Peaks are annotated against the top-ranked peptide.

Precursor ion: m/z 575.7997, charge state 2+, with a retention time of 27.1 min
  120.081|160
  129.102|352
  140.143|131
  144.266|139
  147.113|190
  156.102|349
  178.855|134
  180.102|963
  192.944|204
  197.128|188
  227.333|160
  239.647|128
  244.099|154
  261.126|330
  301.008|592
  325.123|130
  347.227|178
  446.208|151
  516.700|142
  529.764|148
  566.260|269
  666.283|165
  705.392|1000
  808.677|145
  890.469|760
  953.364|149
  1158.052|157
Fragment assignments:
147.113: y1
347.227: y2
705.392: y5
890.469: y7
261.126: b2
446.208: b4
129.102: y1-18
197.128: b2-64
120.081: immonium F
Top candidate: LM[+15.9949]GQPFNK[+72.0211]K
Probability correct: 90%
Modifications: oxidation on M2 and lactylation on K8; Elemental formula: C51H83N13O15S; Error: -0.3 ppm; Intensity explained: 44%; Observed mass: 1149.585 Da

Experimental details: Taxon: Frankliniella sp. BIOUG14947-G11. The sample was digested using trypsin. Fragmentation by HCD; spectra measured on Q Exactive HF.